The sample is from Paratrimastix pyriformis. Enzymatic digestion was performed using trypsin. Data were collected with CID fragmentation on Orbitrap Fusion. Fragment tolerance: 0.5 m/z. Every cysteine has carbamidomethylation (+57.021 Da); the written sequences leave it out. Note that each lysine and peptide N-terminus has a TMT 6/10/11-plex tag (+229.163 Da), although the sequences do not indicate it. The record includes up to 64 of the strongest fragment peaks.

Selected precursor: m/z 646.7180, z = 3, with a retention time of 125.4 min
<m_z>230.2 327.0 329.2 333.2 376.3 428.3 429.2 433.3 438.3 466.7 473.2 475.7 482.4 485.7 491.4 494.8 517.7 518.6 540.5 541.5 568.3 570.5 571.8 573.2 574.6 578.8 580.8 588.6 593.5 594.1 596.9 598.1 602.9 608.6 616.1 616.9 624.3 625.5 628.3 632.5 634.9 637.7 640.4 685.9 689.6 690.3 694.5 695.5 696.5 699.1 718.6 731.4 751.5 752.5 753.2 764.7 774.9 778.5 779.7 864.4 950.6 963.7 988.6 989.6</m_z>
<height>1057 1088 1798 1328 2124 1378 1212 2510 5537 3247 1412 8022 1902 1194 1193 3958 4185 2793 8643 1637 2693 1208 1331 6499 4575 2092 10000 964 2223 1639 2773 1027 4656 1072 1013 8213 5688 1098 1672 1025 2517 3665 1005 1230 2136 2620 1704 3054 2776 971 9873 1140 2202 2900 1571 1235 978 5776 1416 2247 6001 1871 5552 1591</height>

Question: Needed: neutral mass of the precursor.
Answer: The expression (m/z − 1.00728) × 3 evaluates to 1937.132 Da.

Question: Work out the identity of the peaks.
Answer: y3 329.2; y6 624.3; y7 752.5; y9 950.6; y9++ 475.7; y11++ 580.8; y12++ 637.7; y13++ 685.9; b1 327.0; b4 568.3; b6 778.5; b8 988.6; b8++ 494.8; b10++ 594.1; y6 13C 625.5; b6 13C 779.7; b8 13C 989.6

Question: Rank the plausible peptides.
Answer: PGAIPLPIPTQPPTPGR (0.99)

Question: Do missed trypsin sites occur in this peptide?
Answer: No.

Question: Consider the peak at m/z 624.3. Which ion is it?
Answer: The m/z 624.3 peak is y6, meaning the last 6 residues (PPTPGR), charge 1+.

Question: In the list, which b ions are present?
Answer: b1, b4, b6, b8 and b10.